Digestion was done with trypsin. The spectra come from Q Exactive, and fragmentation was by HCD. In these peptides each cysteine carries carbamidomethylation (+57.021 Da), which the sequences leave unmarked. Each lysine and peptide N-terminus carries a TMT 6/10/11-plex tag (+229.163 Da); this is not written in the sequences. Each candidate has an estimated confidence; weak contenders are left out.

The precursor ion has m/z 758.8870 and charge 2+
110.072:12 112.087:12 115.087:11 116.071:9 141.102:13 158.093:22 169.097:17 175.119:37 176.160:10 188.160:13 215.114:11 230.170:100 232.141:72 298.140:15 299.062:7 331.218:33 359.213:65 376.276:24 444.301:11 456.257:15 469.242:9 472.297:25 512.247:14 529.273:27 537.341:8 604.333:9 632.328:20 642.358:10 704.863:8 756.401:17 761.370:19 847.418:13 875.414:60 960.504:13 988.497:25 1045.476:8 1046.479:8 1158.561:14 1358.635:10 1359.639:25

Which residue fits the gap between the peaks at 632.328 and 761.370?
They sit 129.042 apart, and that matches glutamate (E) (residue mass 129.043).

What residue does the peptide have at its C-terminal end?
R = arginine.

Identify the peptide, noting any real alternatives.
ELCENLPAEGR
Posterior probability: 99%
Alternatives: -

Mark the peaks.
175.119 [y_1], 232.141 [y_2], 529.273 [y_5], 642.358 [y_6], 756.401 [y_7], 1045.476 [y_9], 1158.561 [y_10], 359.213 [b_1], 472.297 [b_2], 632.328 [b_3], 761.370 [b_4], 875.414 [b_5], 988.497 [b_6], 158.093 [y_1-NH3], 215.114 [y_2-NH3], 512.247 [y_5-NH3], 331.218 [a_1], 444.301 [a_2], 604.333 [a_3], 847.418 [a_5], 960.504 [a_6], 141.102 [int. PA-CO], 169.097 [int. PA], 298.140 [int. PAE], 112.087 [imm. R-NH3], 230.170 [cleaved tag], 1046.479 [y_9 iso1]

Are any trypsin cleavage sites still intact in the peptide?
No missed cleavages.